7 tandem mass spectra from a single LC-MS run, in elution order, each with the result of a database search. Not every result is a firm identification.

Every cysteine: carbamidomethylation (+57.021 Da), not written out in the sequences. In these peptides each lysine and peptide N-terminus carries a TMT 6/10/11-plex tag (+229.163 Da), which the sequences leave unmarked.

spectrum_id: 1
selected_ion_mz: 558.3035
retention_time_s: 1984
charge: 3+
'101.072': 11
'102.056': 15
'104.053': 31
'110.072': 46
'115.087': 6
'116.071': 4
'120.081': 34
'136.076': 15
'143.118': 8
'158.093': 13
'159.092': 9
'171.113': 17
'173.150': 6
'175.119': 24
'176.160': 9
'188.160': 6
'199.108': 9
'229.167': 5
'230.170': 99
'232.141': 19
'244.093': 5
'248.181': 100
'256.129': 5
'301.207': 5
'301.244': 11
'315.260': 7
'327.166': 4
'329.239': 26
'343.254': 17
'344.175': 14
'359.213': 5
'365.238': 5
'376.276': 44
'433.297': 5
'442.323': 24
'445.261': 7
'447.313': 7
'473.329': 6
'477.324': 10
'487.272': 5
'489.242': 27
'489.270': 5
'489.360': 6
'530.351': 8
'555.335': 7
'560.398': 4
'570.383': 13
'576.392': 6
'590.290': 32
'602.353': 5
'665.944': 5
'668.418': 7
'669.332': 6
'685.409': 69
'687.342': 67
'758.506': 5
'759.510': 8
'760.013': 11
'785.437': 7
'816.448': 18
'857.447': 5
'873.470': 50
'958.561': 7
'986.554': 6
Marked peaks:
- y1 +R, 175.119
- y2 +G, 232.141
- y5 +GAE, 489.242
- y6 +T, 590.290
- y7 +P, 687.342
- y7(2+), 344.175
- y9 +GL, 857.447
- b1 +V, 329.239
- b2 +L, 442.323
- b3 +Q, 570.383
- b4 +D, 685.409
- b5 +M, 816.448
- b6 +G, 873.470
- b7 +L, 986.554
- y1-NH3, 158.093
- y7-H2O, 669.332
- a1, 301.244
- a7, 958.561
- GL-CO internal, 143.118
- GL internal, 171.113
- PT internal, 199.108
- QD internal, 244.093
- PTG internal, 256.129
- PTGA internal, 327.166
- Imm-Q, 101.072
- Imm-E, 102.056
- Imm-M, 104.053
- tag ion, 230.170
Possible sequences: {"VLQDMGLPTGAEGR": "99%"}
Molecular formula: C68[13C]4H122N19[15N]O23S
Monoisotopic mass: 1671.8817 Da
Error: +4.2 ppm
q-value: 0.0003
Species: Homo sapiens
Observed mass: 1671.889 Da
Residues whose order the peaks leave open: G10-E12

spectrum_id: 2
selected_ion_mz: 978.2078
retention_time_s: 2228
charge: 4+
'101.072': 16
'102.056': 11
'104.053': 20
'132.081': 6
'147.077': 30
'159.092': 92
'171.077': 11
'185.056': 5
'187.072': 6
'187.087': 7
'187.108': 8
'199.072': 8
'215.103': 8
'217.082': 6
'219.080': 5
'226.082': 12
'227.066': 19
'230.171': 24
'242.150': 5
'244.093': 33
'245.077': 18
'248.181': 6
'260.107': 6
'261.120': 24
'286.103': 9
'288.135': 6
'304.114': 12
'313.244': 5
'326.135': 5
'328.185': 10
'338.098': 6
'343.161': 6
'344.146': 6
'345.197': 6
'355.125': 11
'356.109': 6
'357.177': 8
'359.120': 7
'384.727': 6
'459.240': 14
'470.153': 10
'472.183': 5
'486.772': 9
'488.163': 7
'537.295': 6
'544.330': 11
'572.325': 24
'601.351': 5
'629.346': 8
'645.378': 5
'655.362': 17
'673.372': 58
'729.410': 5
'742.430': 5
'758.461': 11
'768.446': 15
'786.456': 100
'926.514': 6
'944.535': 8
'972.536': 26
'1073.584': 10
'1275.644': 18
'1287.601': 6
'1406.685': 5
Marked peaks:
- y1 +Q, 147.077
- y2 +N, 261.120
- b1 +D, 345.197
- b2 +N, 459.240
- b3 +L, 572.325
- b4 +T, 673.372
- b5 +L, 786.456
- b6 +W, 972.536
- b7 +T, 1073.584
- b9 +SD, 1275.644
- b10 +M, 1406.685
- y2-NH3, 244.093
- y4-NH3, 488.163
- b4-H2O, 655.362
- b5-H2O, 768.446
- a3, 544.330
- a4, 645.378
- a5, 758.461
- a6, 944.535
- GE internal, 187.072
- DV-CO internal, 187.108
- DV internal, 215.103
- ED-CO internal, 217.082
- ED-H2O internal, 227.066
- LQ internal, 242.150
- ED internal, 245.077
- MQ internal, 260.107
- TSD-H2O internal, 286.103
- WT internal, 288.135
- TSD internal, 304.114
- DVE-H2O internal, 326.135
- QDV internal, 343.161
- DVE internal, 344.146
- LQD internal, 357.177
- DEN internal, 359.120
- NKE internal, 601.351
- EQNK internal, 729.410
- Imm-Q, 101.072
- Imm-E, 102.056
- Imm-M, 104.053
- Imm-W, 159.092
- tag ion, 230.171
Possible sequences: {"DNLTLWTSDMQGDGEEQNKEALQDVEDENQ": "90%"}
Molecular formula: C156[13C]8H255N41[15N]2O65S
Monoisotopic mass: 3908.7900 Da
Error: +3.1 ppm
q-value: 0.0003
Species: Homo sapiens
Observed mass: 3908.802 Da
Residues whose order the peaks leave open: S8-D9, Q11-E28

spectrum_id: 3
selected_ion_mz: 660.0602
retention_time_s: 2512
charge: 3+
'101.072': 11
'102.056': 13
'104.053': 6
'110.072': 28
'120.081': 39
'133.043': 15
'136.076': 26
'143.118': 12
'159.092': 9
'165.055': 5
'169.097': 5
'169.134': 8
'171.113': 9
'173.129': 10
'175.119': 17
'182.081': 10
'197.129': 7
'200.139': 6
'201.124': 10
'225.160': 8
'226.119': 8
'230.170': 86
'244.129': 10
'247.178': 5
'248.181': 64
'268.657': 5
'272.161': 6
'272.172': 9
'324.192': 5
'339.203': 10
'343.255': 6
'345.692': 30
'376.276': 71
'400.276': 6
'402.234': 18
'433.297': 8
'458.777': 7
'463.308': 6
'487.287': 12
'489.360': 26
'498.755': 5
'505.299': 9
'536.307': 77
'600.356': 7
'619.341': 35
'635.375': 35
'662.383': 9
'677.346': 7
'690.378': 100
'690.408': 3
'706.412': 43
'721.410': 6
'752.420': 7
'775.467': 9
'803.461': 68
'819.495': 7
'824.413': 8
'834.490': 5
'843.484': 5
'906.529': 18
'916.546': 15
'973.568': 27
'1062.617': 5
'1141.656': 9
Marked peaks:
- y1 +K, 376.276
- y2 +C, 536.307
- y2(2+), 268.657
- y3 +V, 635.375
- y4 +A, 706.412
- y5 +L, 819.495
- y6 +S, 906.529
- y8 +GV, 1062.617
- b3 +FGA, 505.299
- b4 +N, 619.341
- b5 +A, 690.378
- b6 +I, 803.461
- b7 +L, 916.546
- b8 +G, 973.568
- b3-H2O, 487.287
- b10-H2O, 1141.656
- a5, 662.383
- a6, 775.467
- LG-CO internal, 143.118
- LG internal, 171.113
- SL-CO internal, 173.129
- SL internal, 201.124
- GVS-H2O internal, 226.119
- GVS internal, 244.129
- SLA internal, 272.161
- Imm-F, 120.081
- Imm-C(cam), 133.043
- tag ion, 230.170
Possible sequences: {"FGANAILGVSLAVCK": "99%"}
Molecular formula: C84[13C]8H154N20[15N]2O23S
Monoisotopic mass: 1977.1487 Da
Error: +5.1 ppm
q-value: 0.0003
Observed mass: 1977.159 Da
Residues whose order the peaks leave open: F1-A3

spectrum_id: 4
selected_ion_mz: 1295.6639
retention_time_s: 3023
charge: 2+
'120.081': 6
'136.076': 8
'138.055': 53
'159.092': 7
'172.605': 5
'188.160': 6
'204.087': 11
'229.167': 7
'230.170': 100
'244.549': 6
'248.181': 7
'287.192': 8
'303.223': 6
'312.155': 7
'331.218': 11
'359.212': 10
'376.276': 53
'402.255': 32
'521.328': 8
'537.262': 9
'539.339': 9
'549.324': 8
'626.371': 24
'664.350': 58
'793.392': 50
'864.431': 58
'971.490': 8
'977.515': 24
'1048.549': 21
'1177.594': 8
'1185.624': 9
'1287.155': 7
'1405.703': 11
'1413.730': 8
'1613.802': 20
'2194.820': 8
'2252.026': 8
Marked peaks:
- y1 +K, 376.276
- y2 +Y, 539.339
- y3 +S, 626.371
- y6 +SEE, 971.490
- y8 +TL, 1185.624
- y10 +LD, 1413.730
- y12 +AE, 1613.802
- b1 +T, 331.218
- b2 +A, 402.255
- b3 +F, 549.324
- b4 +D, 664.350
- b5 +E, 793.392
- b6 +A, 864.431
- b7 +I, 977.515
- b8 +A, 1048.549
- b9 +E, 1177.594
- b11 +LD, 1405.703
- a1, 303.223
- a3, 521.328
- prec-NH3(2+), 1287.155
- Imm-F, 120.081
- Imm-Y, 136.076
- tag ion, 230.170
Possible sequences: {"TAFDEAIAELDTLSEESYK": "99%"}
Molecular formula: C109[13C]8H182N22[15N]2O41
Monoisotopic mass: 2589.3103 Da
Error: +1.1 ppm
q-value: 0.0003
Species: Homo sapiens
Observed mass: 2589.313 Da
Residues whose order the peaks leave open: L10-D11, T12-L13, S14-E16

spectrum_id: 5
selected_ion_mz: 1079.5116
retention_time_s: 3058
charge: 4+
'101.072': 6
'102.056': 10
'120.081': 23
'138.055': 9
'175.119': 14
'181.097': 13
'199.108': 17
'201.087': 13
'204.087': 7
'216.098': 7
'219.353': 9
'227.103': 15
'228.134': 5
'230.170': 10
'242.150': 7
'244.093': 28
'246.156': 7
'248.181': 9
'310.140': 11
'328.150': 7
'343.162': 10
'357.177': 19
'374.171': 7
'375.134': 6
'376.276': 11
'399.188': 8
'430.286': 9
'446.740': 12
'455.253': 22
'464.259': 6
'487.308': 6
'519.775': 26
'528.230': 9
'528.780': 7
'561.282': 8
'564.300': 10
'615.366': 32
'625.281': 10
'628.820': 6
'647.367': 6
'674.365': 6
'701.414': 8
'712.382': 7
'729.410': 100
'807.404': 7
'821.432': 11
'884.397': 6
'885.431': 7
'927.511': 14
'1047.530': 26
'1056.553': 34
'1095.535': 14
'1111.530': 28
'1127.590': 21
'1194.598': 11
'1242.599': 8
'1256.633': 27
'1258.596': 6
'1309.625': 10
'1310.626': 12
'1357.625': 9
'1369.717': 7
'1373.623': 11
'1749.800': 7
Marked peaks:
- y1 +R, 175.119
- y2 +A, 246.156
- y5 +TM[Oxidation]M, 625.281
- y7 +FL, 885.431
- y9 +PE, 1111.530
- y10 +F, 1258.596
- y11 +D, 1373.623
- b2 +SL, 430.286
- b3 +G, 487.308
- b4 +Q, 615.366
- b5 +N, 729.410
- b7 +PT, 927.511
- b8 +E, 1056.553
- b9 +A, 1127.590
- b10 +E, 1256.633
- b11 +L, 1369.717
- y5-CH4SO, 561.282
- y6-CH4SO, 674.365
- y7-CH4SO, 821.432
- y9-CH4SO, 1047.530
- y10-CH4SO, 1194.598
- y11-CH4SO, 1309.625
- b5-NH3, 712.382
- a5, 701.414
- PT-H2O internal, 181.097
- PT internal, 199.108
- EA internal, 201.087
- QD-CO internal, 216.098
- PE internal, 227.103
- IN internal, 228.134
- LQ internal, 242.150
- QD internal, 244.093
- PTE-H2O internal, 310.140
- PTE internal, 328.150
- NEV internal, 343.162
- LQD internal, 357.177
- FPE internal, 374.171
- QDM internal, 375.134
- PTEA internal, 399.188
- PTEAE internal, 528.230
- Imm-Q, 101.072
- Imm-E, 102.056
- Imm-F, 120.081
- tag ion, 230.170
- y11-CH4SO iso1, 1310.626
Possible sequences: {"SLGQNPTEAELQDMINEVDADGNGTIDFPEFLTM[Oxidation]MAR": "45%", "SLGQNPTEAELQDMINEVDADGNGTIDFPEFLTMM[Oxidation]AR": "45%"}
Species: Homo sapiens
Observed mass: 4314.017 Da

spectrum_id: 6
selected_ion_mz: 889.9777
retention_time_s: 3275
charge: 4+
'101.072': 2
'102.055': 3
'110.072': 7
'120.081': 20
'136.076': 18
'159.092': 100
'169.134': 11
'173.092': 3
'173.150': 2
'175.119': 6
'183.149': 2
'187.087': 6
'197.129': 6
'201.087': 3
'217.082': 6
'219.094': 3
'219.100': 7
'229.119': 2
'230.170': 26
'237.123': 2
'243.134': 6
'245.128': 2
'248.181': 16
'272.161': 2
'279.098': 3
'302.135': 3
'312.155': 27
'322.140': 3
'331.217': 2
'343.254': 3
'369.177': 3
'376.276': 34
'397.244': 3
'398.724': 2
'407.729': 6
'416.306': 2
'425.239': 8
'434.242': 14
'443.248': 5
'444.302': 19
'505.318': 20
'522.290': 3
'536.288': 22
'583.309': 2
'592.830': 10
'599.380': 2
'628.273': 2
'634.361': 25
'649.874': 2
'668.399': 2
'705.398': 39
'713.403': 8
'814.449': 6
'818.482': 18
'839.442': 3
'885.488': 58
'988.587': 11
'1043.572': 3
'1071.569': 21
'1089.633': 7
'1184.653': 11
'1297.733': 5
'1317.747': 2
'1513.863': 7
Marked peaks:
- y1 +K, 376.276
- y2 +E, 505.318
- y3 +E, 634.361
- y4 +A, 705.398
- y5 +I, 818.482
- y7 +GL, 988.587
- y8 +T, 1089.633
- y10 +DL, 1317.747
- y12 +PV, 1513.863
- b1 +T, 331.217
- b2 +I, 444.302
- b5 +PGD, 713.403
- b6 +T, 814.449
- b7 +A, 885.488
- b8 +W, 1071.569
- b9 +L, 1184.653
- b10 +L, 1297.733
- a2, 416.306
- a8, 1043.572
- PV-CO internal, 169.134
- TA internal, 173.092
- PV internal, 197.129
- AE internal, 201.087
- DT internal, 217.082
- DL internal, 229.119
- FP internal, 245.128
- LTG internal, 272.161
- YD internal, 279.098
- PVD internal, 312.155
- TYG internal, 322.140
- PVDL internal, 425.239
- PVDLTG internal, 583.309
- PGDTAW internal, 628.273
- Imm-E, 102.055
- Imm-F, 120.081
- Imm-Y, 136.076
- Imm-W, 159.092
- tag ion, 230.170
Possible sequences: {"TIPGDTAWLLYDTYGFPVDLTGLIAEEK": "99%"}
Molecular formula: C161[13C]8H256N32[15N]2O49
Monoisotopic mass: 3555.8794 Da
Error: +0.6 ppm
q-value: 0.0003
Species: Homo sapiens
Observed mass: 3555.882 Da
Residues whose order the peaks leave open: P3-D5, Y11-F16, P17-V18, D19-L20, G22-L23

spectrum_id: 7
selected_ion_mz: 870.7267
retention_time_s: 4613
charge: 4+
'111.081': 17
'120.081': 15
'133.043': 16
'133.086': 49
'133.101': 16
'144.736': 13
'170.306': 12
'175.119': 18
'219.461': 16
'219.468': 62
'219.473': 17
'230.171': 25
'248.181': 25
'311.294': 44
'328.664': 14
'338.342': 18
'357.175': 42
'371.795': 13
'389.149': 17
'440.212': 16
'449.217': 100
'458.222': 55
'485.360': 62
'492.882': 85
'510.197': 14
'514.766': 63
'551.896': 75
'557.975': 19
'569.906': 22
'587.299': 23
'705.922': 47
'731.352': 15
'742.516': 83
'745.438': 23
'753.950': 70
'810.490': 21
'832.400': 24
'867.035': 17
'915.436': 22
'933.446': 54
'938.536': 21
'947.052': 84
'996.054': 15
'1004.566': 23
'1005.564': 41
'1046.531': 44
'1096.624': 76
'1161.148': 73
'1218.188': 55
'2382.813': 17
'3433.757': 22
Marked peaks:
- y1 +R, 175.119
- y4 +KPL, 742.516
- y11(2+), 753.950
- y12(2+) +L, 810.490
- y13(2+) +I, 867.035
- y14(2+) +C, 947.052
- y15(2+) +D, 1004.566
- y17(2+) +AL, 1096.624
- y18(2+) +E, 1161.148
- b4, 587.299
- b6 +SG, 731.352
- b7 +T, 832.400
- b8 +T, 933.446
- b9 +L, 1046.531
- y11-NH3(2+), 745.438
- y14-NH3(2+), 938.536
- y15-NH3(2+), 996.054
- b8-H2O, 915.436
- LDC internal, 389.149
- Imm-C(cam), 133.043
- tag ion, 230.171
Possible sequences: {"DGNASGTTLLEALDCILPPTRPTDKPLR": "99%"}
Molecular formula: C145[13C]8H257N39[15N]2O48S
Monoisotopic mass: 3478.8859 Da
Error: -2.4 ppm
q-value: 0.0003
Observed mass: 3478.878 Da
Residues whose order the peaks leave open: D1-A4, S5-G6, A12-L13, P18-D24, K25-L27

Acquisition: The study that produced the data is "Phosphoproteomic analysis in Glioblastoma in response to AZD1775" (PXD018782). The analysed material came from Homo sapiens. The protease used was trypsin. The data were collected using HCD fragmentation.